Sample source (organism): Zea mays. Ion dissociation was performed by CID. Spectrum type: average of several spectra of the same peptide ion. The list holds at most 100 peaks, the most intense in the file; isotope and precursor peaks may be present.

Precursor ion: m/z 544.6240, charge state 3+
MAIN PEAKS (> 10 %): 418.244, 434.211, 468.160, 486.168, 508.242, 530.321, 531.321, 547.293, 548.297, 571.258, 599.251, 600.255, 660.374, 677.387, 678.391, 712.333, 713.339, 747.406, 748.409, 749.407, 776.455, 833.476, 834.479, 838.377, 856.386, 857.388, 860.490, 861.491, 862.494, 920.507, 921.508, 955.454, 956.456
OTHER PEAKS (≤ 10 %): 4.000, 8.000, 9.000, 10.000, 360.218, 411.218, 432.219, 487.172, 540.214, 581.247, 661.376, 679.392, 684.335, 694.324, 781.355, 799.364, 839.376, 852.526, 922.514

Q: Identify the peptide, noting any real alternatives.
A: SHTC(+57.02)LLSGVFIGNVK
Assignment confidence: very high

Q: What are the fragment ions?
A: 677.39 y6; 599.25 b5; 530.32 y5; 486.17 b4; 920.51 y9; 678.39 y6 13C; 856.39 b8; 838.38 b8-H2O; 712.33 b6; 833.48 y8; 921.51 y9 13C; 834.48 y8 13C; 955.45 b9; 600.26 b5 13C; 571.26 a5; 531.32 y5 13C; 857.39 b8 13C; 713.34 b6 13C; 776.46 y7; 468.16 b4-H2O; 956.46 b9 13C; 839.38 b8-H2O 13C; 581.25 b5-H2O; 799.36 b7; 679.39 y6 13C2; 432.22 internal-FIGN; 781.36 b7-H2O; 487.17 b4 13C; 684.34 a6; 922.51 y9 13C2; 694.32 b6-H2O; 360.22 y3

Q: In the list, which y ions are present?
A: y3, y5, y6, y7, y8 and y9.